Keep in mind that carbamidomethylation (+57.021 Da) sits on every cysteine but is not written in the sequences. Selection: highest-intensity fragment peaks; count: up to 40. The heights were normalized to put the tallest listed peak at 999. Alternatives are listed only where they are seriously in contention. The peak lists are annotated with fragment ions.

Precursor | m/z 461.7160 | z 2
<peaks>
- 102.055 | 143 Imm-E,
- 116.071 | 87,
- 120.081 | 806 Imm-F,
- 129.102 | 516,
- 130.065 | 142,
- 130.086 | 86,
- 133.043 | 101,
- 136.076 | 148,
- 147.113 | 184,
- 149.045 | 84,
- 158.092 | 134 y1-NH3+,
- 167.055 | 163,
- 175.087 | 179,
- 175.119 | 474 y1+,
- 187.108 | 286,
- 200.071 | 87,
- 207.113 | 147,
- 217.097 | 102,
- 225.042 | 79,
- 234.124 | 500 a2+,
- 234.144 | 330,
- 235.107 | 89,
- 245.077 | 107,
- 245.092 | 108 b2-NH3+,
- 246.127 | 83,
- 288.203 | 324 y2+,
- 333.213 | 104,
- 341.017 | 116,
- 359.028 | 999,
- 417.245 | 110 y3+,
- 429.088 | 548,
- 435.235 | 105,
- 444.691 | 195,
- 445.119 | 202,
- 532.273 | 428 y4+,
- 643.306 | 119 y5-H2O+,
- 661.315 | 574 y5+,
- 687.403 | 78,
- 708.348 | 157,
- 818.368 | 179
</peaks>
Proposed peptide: NFEDEIR 0.99
Chemical formula: C39H59N11O15; Calculated monoisotopic mass: 921.4192 Da; Mass error: -1.9 ppm; Share of listed intensity explained: 40%; Observed mass: 921.417 Da; Residues the ladder does not order: N1-F2

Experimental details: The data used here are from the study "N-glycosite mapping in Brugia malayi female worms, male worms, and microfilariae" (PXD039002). Sample organism: Brugia malayi. Digestion protease: trypsin. Instrument: Q Exactive.